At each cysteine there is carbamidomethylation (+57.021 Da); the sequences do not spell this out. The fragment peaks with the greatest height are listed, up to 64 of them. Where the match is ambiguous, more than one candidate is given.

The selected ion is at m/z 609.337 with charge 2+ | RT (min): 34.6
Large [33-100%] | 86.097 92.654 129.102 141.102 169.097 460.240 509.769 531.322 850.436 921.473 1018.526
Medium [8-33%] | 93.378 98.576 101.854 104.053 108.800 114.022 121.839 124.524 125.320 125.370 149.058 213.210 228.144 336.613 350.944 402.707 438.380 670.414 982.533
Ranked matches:
1) KAPAGFDSVVAR - 0.90
Molecular formula: C54H88N16O16; Matched intensity: 27%; Protein match: Poly [ADP-ribose] polymerase (PARP3, A0A671UE98); Residues: 472-483; Measured neutral mass: 1216.659 Da
Identified fragments:
228.144,y2-H2O
509.769,y10^2
531.322,y5
850.436,y8
921.473,y9
1018.526,y10

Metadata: Source species: Sparus aurata. Experimental condition: material: skin mucus; treatment: hypoxia. The peptides result from digestion with trypsin. These spectra were measured on Q Exactive.